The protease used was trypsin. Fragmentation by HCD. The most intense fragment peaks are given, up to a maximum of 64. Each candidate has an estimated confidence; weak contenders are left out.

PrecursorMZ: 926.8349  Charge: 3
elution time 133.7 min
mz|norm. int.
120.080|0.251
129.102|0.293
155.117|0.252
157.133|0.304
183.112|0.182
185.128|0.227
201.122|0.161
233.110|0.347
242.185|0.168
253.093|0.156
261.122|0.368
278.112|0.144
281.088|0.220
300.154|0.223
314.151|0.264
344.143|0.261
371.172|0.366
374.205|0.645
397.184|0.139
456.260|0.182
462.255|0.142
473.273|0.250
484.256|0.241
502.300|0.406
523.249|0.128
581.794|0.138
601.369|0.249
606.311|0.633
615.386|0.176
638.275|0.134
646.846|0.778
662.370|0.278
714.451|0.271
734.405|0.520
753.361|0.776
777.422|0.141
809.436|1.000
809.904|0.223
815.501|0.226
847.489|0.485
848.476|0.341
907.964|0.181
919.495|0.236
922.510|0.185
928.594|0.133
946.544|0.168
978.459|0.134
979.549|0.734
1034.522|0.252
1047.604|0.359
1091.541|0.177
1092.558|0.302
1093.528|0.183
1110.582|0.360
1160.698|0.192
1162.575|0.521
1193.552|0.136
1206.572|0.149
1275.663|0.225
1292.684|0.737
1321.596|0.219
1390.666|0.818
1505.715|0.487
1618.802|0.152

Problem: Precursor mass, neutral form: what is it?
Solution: 2777.483 Da, found by subtracting 1.00728 from the m/z and multiplying the difference by 3.

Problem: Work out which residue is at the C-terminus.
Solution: D, aspartate.

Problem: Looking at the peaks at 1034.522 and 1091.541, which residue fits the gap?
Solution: The spacing comes out at 57.019. That corresponds to glycine (G), residue mass 57.021.

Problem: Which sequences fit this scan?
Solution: AIDLNIHAADGALDDILTVLKPYLVD
Probability: 0.99

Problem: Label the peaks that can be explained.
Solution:
  233.110 y2
  606.311 y5
  734.405 y6
  847.489 y7
  1047.604 y9
  185.128 b2
  300.154 b3
  777.422 b7
  919.495 b9
  1034.522 b10
  1091.541 b11
  1162.575 b12
  581.794 b12++
  1275.663 b13
  1505.715 b15
  753.361 b15++
  1618.802 b16
  809.904 b16++
  907.964 b18-H2O++
  157.133 a2
  344.143 internal LDD
  374.205 internal PYL
  473.273 internal PYLV
  502.300 internal LKPY

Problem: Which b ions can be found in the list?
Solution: b2, b3, b7, b9, b10, b11, b12, b13, b15 and b16.

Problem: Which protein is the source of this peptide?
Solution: HPr family phosphocarrier protein (GXM18_20570, A0ABX6JC16), residues 53 to 78.

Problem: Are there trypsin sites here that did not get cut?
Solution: Missed cleavages: none.